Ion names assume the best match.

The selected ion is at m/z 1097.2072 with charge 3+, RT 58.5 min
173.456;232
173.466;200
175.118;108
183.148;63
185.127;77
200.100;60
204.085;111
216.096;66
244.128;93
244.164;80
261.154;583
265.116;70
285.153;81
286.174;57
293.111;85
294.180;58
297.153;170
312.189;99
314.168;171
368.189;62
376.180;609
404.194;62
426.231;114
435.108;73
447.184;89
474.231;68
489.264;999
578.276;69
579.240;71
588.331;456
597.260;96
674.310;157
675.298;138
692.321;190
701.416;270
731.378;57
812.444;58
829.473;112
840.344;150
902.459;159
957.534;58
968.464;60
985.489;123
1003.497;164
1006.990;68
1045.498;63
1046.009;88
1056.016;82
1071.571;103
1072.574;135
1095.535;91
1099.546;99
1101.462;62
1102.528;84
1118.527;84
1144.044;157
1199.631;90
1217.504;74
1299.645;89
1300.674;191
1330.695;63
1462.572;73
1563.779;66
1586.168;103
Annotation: y_4 = 489.264; y_3 = 376.180; y_2 = 261.154; y_5 = 588.331; y_6 = 701.416; y_11 = 1300.674; b_6 = 692.321; b_3 = 314.168; internal-PAQ = 297.153; b_9 = 1003.497; b_8 = 902.459; b_6-H2O = 674.310; y_20++ = 1144.044; b_6-NH3 = 675.298; y_9 isotope = 1072.574; b_9-H2O = 985.489; internal-TNPI = 426.231; y_7 = 829.473; y_9 = 1071.571; internal-PIT = 312.189; internal-PAQAND = 597.260; y_2-NH3 = 244.128; y_10 = 1199.631; b_12 = 1299.645; internal-EY = 293.111; b_2 = 185.127; internal-YT = 265.116; b_5 = 578.276; internal-TN = 216.096; internal-PAQA = 368.189; internal-AQ = 200.100; y_8 = 957.534; y_7-NH3 = 812.444; internal-PIT-H2O = 294.180; a_3 = 286.174
Leading candidate: LAEYTNPITPAQANDQDFTQNQQLVLDNK
Certainty: 99%
Mods: none
Theoretical neutral mass: 3288.5899 Da
Mass error: +3.0 ppm
Cleavages seen: 17 of 28
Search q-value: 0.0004
Order taken from the database: L1-A2, Y4-T5, P7-I8, P10-Q12, A13-F18, N28-K29

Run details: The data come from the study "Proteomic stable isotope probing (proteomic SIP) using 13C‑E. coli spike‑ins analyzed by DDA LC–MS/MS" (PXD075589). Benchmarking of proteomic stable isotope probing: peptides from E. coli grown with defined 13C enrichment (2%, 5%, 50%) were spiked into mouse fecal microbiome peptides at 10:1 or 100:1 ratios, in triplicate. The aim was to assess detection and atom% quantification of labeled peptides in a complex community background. The sample: organism: mouse gut microbiome with Escherichia coli spike-in; material: feces peptides spiked with E. coli peptides; treatment: 13C-labeled E. coli peptide spike-in; dose: 50 atom% 13C. Protease for the digest: trypsin. Instrument used: Orbitrap Fusion. Fragmentation used: HCD.